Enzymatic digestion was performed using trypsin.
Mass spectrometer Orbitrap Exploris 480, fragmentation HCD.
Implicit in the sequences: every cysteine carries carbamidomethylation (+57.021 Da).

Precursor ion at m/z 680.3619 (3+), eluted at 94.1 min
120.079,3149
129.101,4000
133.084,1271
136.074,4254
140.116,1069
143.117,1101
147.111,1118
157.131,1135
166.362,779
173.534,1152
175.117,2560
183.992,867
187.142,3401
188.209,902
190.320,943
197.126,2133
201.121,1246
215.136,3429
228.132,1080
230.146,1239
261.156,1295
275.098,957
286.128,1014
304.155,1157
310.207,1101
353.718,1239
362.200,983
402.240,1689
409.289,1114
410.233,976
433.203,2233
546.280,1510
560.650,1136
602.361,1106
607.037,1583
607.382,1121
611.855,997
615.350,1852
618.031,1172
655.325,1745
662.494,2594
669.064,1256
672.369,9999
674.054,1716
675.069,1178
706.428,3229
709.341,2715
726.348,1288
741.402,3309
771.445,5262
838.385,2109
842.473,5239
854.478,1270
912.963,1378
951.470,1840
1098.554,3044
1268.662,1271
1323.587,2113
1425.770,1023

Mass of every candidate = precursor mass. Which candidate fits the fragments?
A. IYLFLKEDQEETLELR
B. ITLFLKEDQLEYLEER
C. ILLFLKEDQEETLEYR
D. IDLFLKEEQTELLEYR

Candidate B.

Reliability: 99%
Assignments:
120.079,imm F
136.074,imm Y
175.117,y1
187.142,a2
197.126,b2-H2O
215.136,b2
304.155,y2
310.207,b3-H2O
362.200,internal TLF
433.203,y3
546.280,y4
709.341,y5
726.348,y11++
838.385,y6
912.963,y14++
951.470,y7
1323.587,y10